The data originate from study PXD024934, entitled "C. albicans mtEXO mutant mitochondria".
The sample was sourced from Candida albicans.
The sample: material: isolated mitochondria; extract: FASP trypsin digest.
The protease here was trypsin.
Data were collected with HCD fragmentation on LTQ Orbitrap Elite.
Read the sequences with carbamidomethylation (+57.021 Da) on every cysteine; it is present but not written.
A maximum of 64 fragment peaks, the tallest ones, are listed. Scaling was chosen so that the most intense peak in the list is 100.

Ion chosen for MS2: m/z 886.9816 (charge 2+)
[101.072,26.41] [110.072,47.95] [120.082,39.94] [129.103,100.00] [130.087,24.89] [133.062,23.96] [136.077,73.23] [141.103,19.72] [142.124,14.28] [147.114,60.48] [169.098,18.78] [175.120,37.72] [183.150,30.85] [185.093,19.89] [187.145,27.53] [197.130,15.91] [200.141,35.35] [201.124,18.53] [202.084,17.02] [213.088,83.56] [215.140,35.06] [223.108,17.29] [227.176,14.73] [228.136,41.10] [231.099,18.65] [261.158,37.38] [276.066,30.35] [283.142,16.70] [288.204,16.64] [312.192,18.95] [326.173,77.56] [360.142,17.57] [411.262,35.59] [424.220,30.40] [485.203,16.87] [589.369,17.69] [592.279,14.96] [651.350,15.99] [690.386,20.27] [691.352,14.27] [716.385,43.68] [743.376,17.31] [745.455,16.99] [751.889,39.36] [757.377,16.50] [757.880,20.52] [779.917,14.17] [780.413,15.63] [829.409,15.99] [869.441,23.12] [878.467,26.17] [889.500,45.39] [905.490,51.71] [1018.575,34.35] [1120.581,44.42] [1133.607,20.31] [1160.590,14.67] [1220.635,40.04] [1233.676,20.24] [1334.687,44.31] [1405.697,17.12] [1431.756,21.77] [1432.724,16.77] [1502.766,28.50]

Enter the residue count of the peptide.
Residues: 15.

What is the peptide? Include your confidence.
LTPDLINQNLNLYNK
P(correct): 0.99

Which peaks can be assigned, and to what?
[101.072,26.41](imm Q) [110.072,47.95](?) [120.082,39.94](?) [129.103,100.00](y1-H2O) [130.087,24.89](y1-NH3) [133.062,23.96](?) [136.077,73.23](imm Y) [141.103,19.72](?) [142.124,14.28](?) [147.114,60.48](y1) [169.098,18.78](?) [175.120,37.72](?) [183.150,30.85](?) [185.093,19.89](?) [187.145,27.53](a2) [197.130,15.91](b2-H2O) [200.141,35.35](?) [201.124,18.53](?) [202.084,17.02](?) [213.088,83.56](?) [215.140,35.06](b2) [223.108,17.29](?) [227.176,14.73](?) [228.136,41.10](?) [231.099,18.65](?) [261.158,37.38](y2) [276.066,30.35](?) [283.142,16.70](?) [288.204,16.64](?) [312.192,18.95](b3) [326.173,77.56](int(PDL)) [360.142,17.57](?) [411.262,35.59](?) [424.220,30.40](y3) [485.203,16.87](?) [589.369,17.69](?) [592.279,14.96](?) [651.350,15.99](y5) [690.386,20.27](?) [691.352,14.27](?) [716.385,43.68](?) [743.376,17.31](?) [745.455,16.99](?) [751.889,39.36](?) [757.377,16.50](?) [757.880,20.52](?) [779.917,14.17](y13++) [780.413,15.63](y13++ 13C) [829.409,15.99](?) [869.441,23.12](?) [878.467,26.17](y7) [889.500,45.39](?) [905.490,51.71](?) [1018.575,34.35](?) [1120.581,44.42](y9) [1133.607,20.31](?) [1160.590,14.67](?) [1220.635,40.04](?) [1233.676,20.24](y10) [1334.687,44.31](?) [1405.697,17.12](?) [1431.756,21.77](?) [1432.724,16.77](?) [1502.766,28.50](?)

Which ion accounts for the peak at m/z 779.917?
At m/z 779.917: y13++, corresponding to the last 13 residues (PDLINQNLNLYNK), charge 2+.

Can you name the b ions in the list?
b2 and b3.

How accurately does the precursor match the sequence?
That is an error of +1.0 ppm, since the calculated m/z is 886.9807.